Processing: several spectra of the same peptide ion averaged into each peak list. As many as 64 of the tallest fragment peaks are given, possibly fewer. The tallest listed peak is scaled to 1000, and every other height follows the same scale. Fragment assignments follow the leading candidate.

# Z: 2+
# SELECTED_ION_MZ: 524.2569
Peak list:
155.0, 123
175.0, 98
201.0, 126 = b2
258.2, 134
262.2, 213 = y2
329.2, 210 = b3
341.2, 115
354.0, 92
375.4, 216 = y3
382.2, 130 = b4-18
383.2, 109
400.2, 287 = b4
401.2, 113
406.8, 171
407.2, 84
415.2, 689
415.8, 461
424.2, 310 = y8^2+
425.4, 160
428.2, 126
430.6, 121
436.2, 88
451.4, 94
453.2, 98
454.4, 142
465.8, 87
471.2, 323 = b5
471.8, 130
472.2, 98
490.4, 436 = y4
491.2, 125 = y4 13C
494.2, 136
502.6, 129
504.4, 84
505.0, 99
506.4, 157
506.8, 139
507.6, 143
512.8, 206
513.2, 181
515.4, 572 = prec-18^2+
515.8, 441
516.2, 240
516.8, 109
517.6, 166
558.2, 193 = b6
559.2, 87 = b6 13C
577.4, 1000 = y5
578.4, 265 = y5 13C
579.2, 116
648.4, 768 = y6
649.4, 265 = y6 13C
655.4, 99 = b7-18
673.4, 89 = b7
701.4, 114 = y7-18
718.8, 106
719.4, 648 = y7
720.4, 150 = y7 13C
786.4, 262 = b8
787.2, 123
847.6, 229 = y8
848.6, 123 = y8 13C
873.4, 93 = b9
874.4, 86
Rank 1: AEQAASDISR
Posterior probability: 99%
Modifications: none
Molecular formula: C41H70N14O18
Monoisotopic mass: 1046.4993 Da
Bond coverage: 8 of 9
Residues the ladder does not order: A1-E2

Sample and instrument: Source organism: Danio rerio. Fragmented using CID. Fragments were measured at unit resolution, so match them within 0.5 m/z.